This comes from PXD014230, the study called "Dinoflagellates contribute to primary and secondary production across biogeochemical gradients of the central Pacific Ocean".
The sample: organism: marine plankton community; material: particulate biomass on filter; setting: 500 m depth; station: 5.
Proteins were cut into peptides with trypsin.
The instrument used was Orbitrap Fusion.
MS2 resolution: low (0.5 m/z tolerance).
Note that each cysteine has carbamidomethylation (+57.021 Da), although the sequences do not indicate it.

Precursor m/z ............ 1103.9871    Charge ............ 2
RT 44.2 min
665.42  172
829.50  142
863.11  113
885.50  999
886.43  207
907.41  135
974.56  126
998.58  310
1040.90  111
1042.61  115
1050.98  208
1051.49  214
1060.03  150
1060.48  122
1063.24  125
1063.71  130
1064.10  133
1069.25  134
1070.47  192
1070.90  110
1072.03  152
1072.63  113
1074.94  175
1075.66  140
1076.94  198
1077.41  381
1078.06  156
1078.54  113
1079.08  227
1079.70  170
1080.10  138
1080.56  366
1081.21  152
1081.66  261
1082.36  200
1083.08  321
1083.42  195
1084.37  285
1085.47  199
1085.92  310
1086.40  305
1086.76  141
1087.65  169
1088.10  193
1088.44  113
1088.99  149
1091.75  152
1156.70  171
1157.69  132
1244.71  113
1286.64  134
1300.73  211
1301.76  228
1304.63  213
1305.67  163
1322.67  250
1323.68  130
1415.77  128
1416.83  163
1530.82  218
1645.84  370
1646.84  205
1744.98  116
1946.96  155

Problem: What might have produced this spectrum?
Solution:
* M(ox)ISDVDDDGSGTIGYEEFLK - very strong, 99%

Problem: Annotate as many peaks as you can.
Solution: 665.42 is y5; 885.50 is y7; 886.43 is y7 M+1; 907.41 is b8; 998.58 is y8; 1051.49 is b10; 1156.70 is y10; 1157.69 is y10 M+1; 1300.73 is y12; 1304.63 is b13-H2O; 1305.67 is b13-H2O M+1; 1322.67 is b13; 1323.68 is b13 M+1; 1415.77 is y13; 1530.82 is y14; 1645.84 is y15; 1646.84 is y15 M+1; 1744.98 is y16; 1946.96 is y18

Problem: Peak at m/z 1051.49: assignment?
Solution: The annotation at m/z 1051.49 is b10, which stands for the first 10 residues (MISDVDDDGS), charge 1+.

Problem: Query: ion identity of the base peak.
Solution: That peak, m/z 885.50, is y7: the last 7 residues (GYEEFLK), charge 1+.

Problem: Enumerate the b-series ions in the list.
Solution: b8, b10 and b13.